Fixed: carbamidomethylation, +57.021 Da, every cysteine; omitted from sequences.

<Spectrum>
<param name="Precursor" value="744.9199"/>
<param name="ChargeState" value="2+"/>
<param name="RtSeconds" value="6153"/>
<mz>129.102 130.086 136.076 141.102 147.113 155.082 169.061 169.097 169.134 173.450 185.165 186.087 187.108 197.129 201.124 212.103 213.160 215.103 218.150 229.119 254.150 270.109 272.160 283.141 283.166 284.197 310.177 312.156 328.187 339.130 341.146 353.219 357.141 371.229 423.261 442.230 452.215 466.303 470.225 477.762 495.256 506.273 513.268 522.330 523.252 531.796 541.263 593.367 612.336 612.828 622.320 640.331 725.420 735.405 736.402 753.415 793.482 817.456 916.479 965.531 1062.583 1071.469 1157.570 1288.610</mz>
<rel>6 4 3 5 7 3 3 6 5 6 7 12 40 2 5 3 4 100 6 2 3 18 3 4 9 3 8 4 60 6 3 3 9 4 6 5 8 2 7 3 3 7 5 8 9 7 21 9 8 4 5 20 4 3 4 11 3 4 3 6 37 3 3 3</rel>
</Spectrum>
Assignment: DVLVPGDSIAVLYK
How sure: 70%
Not ruled out: DVLVPGDSIAVIYK (25%)
Measured neutral mass: 1487.825 Da
Marked peaks (best match): 129.10 -> y(1)-H2O | 130.09 -> y(1)-NH3 | 136.08 -> imm Y | 147.11 -> y(1) | 155.08 -> int PG | 169.13 -> int VP-CO | 185.17 -> int VL-CO | 187.11 -> a(2) | 197.13 -> int VP | 201.12 -> int SI | 213.16 -> int VL | 215.10 -> b(2) | 254.15 -> int VPG | 270.11 -> int PGD | 272.16 -> int SIA | 284.20 -> int IAV | 310.18 -> y(2) | 328.19 -> b(3) | 357.14 -> int PGDS | 371.23 -> int SIAV | 423.26 -> y(3) | 470.23 -> int PGDSI | 522.33 -> y(4) | 531.80 -> y(10)++ | 541.26 -> int PGDSIA | 593.37 -> y(5) | 736.40 -> p-NH3++ | 793.48 -> y(7) | 965.53 -> y(9) | 1062.58 -> y(10)

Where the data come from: Species: Fusobacterium nucleatum subsp. nucleatum ATCC 23726. The sample: strain: ATCC 23726; material: cells; genome: NZ_CP028109.1. Enzyme used for proteolysis: trypsin. Spectra were recorded on Orbitrap Fusion using HCD fragmentation.